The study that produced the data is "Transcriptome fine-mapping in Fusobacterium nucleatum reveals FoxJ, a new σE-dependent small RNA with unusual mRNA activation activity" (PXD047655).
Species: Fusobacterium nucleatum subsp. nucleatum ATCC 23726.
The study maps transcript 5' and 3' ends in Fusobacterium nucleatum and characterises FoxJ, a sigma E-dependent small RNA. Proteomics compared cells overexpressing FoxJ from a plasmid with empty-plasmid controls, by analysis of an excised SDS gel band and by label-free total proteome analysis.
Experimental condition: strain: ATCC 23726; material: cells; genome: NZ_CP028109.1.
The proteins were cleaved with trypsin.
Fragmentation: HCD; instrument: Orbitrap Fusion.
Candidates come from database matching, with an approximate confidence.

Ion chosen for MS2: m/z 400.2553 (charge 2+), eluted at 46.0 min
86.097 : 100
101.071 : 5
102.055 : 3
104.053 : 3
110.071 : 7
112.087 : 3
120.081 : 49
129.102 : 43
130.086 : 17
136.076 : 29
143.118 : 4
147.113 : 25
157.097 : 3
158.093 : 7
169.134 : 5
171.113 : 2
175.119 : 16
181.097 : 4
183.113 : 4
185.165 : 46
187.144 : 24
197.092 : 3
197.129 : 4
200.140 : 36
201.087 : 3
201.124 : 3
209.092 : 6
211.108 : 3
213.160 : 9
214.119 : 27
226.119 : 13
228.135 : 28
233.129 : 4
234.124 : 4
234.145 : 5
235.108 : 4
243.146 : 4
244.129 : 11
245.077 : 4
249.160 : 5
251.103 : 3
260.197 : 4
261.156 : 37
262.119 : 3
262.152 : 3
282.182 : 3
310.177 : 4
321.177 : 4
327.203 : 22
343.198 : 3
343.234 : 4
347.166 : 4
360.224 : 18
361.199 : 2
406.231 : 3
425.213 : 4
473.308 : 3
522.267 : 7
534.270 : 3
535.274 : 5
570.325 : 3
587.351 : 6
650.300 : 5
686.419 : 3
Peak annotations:
  147.113 y1
  261.156 y2
  360.224 y3
  473.308 y4
  587.351 y5
  686.419 y6
  213.160 b2
  327.203 b3
  129.102 y1-H2O
  130.086 y1-NH3
  243.146 y2-H2O
  244.129 y2-NH3
  343.198 y3-NH3
  570.325 y5-NH3
  310.177 b3-NH3
  185.165 a2
  200.140 NI-CO internal
  214.119 VN internal
  228.135 NI internal
  86.097 imm(L/I)
Putative IDs: {"IVNIVNK": "tentative, 50%", "IVNLVNK": "tentative, 50%"}
Leucine and isoleucine cannot be told apart here.
Measured neutral mass: 798.496 Da